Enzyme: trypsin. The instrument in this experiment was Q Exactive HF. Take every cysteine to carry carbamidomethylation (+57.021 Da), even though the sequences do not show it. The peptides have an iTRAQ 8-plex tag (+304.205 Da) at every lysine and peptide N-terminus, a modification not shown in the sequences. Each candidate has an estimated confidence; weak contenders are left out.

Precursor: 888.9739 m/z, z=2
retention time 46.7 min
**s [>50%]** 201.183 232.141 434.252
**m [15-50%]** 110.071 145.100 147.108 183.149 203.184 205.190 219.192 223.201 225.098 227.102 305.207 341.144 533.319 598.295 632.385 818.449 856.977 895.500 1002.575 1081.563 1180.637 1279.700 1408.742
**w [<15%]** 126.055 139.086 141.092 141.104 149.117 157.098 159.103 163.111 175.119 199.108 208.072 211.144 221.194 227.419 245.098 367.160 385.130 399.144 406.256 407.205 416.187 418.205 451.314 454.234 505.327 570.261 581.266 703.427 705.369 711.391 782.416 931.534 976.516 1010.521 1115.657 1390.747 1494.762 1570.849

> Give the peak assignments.
y1: 175.119
y2: 232.141
a1: 406.256
y4: 418.205
b1: 434.252
a2: 505.327
b2: 533.319
y6-CH4SO: 598.295
b3: 632.385
b4: 703.427
y8-CH4SO: 782.416
b5: 818.449
precursor-CH4SO^2+: 856.977
y9-CH4SO: 895.500
b6: 931.534
b7: 1002.575
y10-CH4SO: 1010.521
y11-CH4SO: 1081.563
b8: 1115.657
y13-CH4SO: 1279.700

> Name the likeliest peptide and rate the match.
EVVADLALPM(ox)ADGR (confidence 0.99)

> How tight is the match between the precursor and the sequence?
From the calculated m/z, 888.9770, an error of -3.5 ppm follows.

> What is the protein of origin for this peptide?
Prostacyclin synthase (A0A8C2SJ01), residues 473 to 486 (other genes whose proteins hold it: 6).

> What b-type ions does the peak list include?
b1, b2, b3, b4, b5, b6, b7 and b8.

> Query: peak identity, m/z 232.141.
Peak m/z 232.141 -> y2: the last 2 residues (GR), charge 1+.